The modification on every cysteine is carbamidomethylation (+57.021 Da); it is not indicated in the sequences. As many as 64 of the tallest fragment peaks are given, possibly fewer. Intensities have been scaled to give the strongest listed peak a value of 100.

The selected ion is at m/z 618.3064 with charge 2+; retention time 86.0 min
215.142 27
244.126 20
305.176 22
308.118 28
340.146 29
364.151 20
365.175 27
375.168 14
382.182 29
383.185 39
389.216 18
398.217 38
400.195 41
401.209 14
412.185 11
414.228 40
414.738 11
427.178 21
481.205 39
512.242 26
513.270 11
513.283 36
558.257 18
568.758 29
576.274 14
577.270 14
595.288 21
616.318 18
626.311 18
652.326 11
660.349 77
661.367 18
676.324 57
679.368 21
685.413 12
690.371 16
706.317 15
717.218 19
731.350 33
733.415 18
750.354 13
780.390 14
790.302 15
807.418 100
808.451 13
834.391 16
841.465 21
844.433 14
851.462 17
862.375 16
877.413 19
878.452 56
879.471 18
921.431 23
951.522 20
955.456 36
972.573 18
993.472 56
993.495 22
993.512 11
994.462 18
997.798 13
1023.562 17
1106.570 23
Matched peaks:
400.195  y3 +HML
513.283  y4 +L
660.349  y5 +F
807.418  y6 +F
878.452  y7 +A
993.495  y8 +D
1106.570  y9 +L
576.274  b5
340.146  b3-H2O
558.257  b5-H2O
955.456  b8-H2O
215.142  a2
398.217  FLH internal
481.205  DAFF internal
Match: ELDAFFLHML (confidence 99%)
PTMs: none
Elemental formula: C59H86N12O15S
Calculated mass: 1234.6056 Da
Matched intensity: 35%
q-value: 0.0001
Termini: one end was not made by the enzyme

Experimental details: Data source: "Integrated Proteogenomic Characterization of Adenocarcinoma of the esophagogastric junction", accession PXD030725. Taxonomy: Homo sapiens. Sample conditions: material: esophagogastric junction tissue. Proteins were subjected to digestion with trypsin. Acquisition instrument: autoflex.